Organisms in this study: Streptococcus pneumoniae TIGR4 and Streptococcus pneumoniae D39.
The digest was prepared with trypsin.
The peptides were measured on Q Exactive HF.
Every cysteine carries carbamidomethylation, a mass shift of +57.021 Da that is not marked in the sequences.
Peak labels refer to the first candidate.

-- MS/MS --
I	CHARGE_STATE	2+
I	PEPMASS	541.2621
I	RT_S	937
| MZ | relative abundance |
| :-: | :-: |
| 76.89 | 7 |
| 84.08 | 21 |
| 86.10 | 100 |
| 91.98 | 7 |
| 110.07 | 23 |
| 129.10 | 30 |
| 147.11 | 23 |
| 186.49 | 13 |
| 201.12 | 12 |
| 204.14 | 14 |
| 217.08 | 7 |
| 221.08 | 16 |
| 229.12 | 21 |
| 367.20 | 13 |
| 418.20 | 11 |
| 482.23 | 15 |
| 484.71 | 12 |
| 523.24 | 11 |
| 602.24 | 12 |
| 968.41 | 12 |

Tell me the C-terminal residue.
K (lysine).

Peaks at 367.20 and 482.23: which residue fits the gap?
The gap equals 115.03 and corresponds to aspartate (D), which has a residue mass of 115.03.

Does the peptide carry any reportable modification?
No, nothing to report.

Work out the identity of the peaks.
84.08 = immonium K-NH3 | 86.10 = immonium L/I | 129.10 = y(1)-H2O | 147.11 = y(1) | 201.12 = a(2) | 204.14 = y(2) | 229.12 = b(2) | 367.20 = y(3) | 418.20 = y(7)-H2O²⁺ | 482.23 = y(4) | 484.71 = y(8)²⁺ | 968.41 = y(8)

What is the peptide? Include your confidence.
#1 IDENKDYGK, probability 99%